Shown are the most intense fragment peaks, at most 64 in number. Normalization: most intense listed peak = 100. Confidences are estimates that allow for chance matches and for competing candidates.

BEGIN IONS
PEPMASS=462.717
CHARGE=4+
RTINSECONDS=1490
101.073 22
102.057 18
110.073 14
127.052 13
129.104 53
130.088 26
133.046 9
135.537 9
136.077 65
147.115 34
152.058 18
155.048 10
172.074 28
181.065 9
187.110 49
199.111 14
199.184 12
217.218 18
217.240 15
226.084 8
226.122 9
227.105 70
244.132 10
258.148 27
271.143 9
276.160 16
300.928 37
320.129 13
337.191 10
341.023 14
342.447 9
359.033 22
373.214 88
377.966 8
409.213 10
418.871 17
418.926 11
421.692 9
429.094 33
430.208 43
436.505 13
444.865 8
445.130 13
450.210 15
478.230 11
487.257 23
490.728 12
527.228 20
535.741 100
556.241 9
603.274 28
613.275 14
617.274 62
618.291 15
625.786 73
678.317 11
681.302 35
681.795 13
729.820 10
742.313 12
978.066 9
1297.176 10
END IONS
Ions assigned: y(1) +K 147.115, y(2) +E 276.160, y(3) +P 373.214, y(3)²⁺ 187.110, y(4) +N 487.257, y(4)²⁺ 244.132, b(2) +GN 172.074, b(3) +V 271.143, b(8)²⁺ 478.230, b(9)²⁺ +D 535.741, b(10)²⁺ +Y 617.274, b(11)²⁺ +Q 681.302, y(1)-H2O 129.104, y(1)-NH3 130.088, y(2)-H2O 258.148, b(2)-NH3 155.048, b(9)-NH3²⁺ 527.228, int(PE-CO) 199.111, int(PE) 227.105, Q immonium 101.073, E immonium 102.057, H immonium 110.073, C(cam) immonium 133.046, Y immonium 136.077
Suggested sequence: GNVC(+57.02)HHHLDYQNPEK
Confidence: 0.99
Mods: carbamidomethylation on C4
Calculated mass: 1846.8169 Da
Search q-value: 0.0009
Neutral mass: 1846.839 Da
Stretches of unproven order: G1-N2, C4-L8

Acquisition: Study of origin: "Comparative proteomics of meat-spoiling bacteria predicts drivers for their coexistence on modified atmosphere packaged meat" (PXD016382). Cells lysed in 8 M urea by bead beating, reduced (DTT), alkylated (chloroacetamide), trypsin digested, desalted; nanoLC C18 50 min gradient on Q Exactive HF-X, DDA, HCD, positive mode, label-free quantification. The enzyme used for digestion was trypsin. The instrument in this experiment was Q Exactive HF-X; ions were fragmented by HCD.